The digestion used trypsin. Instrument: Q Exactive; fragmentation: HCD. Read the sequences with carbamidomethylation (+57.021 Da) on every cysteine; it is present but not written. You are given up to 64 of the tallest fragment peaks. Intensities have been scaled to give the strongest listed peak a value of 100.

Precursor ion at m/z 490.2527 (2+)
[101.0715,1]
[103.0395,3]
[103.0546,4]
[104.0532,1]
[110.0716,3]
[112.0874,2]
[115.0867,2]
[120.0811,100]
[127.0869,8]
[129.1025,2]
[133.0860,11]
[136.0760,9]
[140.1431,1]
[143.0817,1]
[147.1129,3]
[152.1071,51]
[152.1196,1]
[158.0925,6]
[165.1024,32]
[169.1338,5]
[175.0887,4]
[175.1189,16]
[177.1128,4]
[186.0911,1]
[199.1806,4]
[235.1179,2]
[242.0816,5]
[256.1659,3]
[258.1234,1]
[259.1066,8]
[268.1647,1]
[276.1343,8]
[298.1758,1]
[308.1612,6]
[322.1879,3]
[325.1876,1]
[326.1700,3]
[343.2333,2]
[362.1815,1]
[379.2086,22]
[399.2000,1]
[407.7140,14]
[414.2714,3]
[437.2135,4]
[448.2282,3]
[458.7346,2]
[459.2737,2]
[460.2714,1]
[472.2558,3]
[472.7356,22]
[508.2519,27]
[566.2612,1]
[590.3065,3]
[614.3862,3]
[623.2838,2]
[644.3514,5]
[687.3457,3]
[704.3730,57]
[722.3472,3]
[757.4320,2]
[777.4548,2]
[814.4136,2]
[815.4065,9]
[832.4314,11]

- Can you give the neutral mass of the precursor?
  978.491 Da, where the mass equals 2 times (m/z − 1.00728).

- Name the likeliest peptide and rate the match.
  FQK(cr)EGFR, confident, 99%

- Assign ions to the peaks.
  y1 +R 175.1189
y2 +F 322.1879
y3 +G 379.2086
y4 +E 508.2519
y5 +K(cr) 704.3730
y6 +Q 832.4314
b2 +FQ 276.1343
b3 +K(cr) 472.2558
y1-NH3 158.0925
y3-NH3 362.1815
y5-NH3 687.3457
y6-H2O 814.4136
y6-NH3 815.4065
y6-H2O^2 407.7140
b2-H2O 258.1234
b2-NH3 259.1066
internal K(cr)E-CO 298.1758
internal K(cr)E-H2O 308.1612
internal QK(cr) 325.1876
internal K(cr)E 326.1700
immonium Q 101.0715
immonium R-NH3 112.0874
immonium F 120.0811

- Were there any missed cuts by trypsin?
  The peptide contains none.

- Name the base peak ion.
  The peak at m/z 120.0811 belongs to immonium F, i.e. the immonium ion of phenylalanine.

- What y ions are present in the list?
  y1, y2, y3, y4, y5 and y6.

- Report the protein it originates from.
  2,3,4,5-tetrahydropyridine-2,6-dicarboxylate N-succinyltransferase (dapD, Q8X8Y7), residues 98 to 104.